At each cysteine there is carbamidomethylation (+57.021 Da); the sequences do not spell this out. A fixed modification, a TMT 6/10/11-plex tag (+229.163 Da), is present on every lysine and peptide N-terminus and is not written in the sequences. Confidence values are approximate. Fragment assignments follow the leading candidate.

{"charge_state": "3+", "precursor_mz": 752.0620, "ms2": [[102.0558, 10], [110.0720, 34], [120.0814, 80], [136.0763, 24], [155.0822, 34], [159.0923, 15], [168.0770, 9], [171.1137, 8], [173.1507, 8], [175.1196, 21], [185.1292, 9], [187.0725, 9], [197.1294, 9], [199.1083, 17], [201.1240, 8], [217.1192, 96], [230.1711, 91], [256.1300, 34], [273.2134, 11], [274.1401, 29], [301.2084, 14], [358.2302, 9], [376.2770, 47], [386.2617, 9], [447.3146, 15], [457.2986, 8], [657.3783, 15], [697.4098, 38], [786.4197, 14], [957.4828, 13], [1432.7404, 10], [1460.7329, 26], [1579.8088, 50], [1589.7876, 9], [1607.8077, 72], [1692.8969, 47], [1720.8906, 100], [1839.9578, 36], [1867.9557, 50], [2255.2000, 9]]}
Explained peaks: 217.1192 y2+ | 274.1401 y3+ | 301.2084 b1+ | 358.2302 b2+ | 657.3783 b5+ | 786.4197 b6+ | 1460.7329 b12+ | 1607.8077 b13+ | 1720.8906 b14+ | 1867.9557 b15+ | 102.0558 y1-H2O+ | 199.1083 y2-H2O+ | 256.1300 y3-H2O+ | 1589.7876 b13-H2O+ | 273.2134 a1+ | 1432.7404 a12+ | 1579.8088 a13+ | 1692.8969 a14+ | 1839.9578 a15+ | 155.0822 int(GP) | 171.1137 int(GL) | 185.1292 int(LA) | 187.0725 int(AD) | 120.0814 imm F | 136.0763 imm Y | 230.1711 whole tag
Ranked matches:
#1 AGLADENRPYGSFLFLGPT [near certain, 99%]
Modified residues: only the fixed ones
Elemental formula: C101[13C]4H157N24[15N]O30
Calculated mass: 2253.1633 Da
From protein: Chaperone protein ClpB (clpB1, Q0K9H5)
Order not fixed by the main ion series: L3-D5, N7-S12, P18-T19

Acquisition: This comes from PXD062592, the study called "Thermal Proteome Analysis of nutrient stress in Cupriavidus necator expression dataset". The specimen is from Cupriavidus necator H16. Protease used: trypsin. The mass spectrometer used for acquisition was Q Exactive. The software merged each recognised isotope cluster into one peak at charge 1.